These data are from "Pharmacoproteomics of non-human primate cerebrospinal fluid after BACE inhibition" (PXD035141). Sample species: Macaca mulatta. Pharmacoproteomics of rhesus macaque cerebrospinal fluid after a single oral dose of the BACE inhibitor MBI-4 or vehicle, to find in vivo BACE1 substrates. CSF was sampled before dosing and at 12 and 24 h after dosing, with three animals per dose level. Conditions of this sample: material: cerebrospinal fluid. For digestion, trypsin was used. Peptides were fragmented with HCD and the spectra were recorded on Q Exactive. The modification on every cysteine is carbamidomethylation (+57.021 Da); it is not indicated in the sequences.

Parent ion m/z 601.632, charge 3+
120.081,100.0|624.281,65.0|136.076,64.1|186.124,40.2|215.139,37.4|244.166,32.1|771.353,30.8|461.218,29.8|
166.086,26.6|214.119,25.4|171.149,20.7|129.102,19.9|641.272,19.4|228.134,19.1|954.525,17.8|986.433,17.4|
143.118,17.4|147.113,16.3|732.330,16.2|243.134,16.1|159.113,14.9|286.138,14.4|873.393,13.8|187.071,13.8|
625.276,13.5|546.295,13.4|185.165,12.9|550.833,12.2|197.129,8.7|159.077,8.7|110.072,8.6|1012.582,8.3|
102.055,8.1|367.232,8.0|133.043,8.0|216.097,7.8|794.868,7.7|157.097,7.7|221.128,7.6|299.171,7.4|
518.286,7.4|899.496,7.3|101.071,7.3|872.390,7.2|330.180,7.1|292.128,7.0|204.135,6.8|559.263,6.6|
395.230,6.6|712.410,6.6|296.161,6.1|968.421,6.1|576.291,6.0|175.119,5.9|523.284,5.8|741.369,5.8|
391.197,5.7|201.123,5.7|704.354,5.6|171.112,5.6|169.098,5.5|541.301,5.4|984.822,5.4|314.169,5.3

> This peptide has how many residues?
It has 15 residues.

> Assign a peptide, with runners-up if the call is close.
ELAVQYLNTFYGCPK [99%]

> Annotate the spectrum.
147.113 (y1); 244.166 (y2); 461.218 (y4); 624.281 (y5); 771.353 (y6); 872.390 (y7); 986.433 (y8); 243.134 (b2); 314.169 (b3); 541.301 (b5); 704.354 (b6); 129.102 (y1-H2O); 968.421 (y8-H2O); 296.161 (b3-H2O); 395.230 (b4-H2O); 523.284 (b5-H2O); 102.055 (a1); 215.139 (a2); 143.118 (internal AV-CO); 171.112 (internal AV); 216.097 (internal NT); 228.134 (internal VQ); 292.128 (internal QY); 299.171 (internal AVQ); 391.197 (internal VQY); 101.071 (immonium Q); 120.081 (immonium F); 133.043 (immonium C(cam)); 136.076 (immonium Y)

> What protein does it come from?
72 kDa type IV collagenase (MMP2, H9Z1R6), residues 48 to 62.

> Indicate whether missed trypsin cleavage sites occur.
No.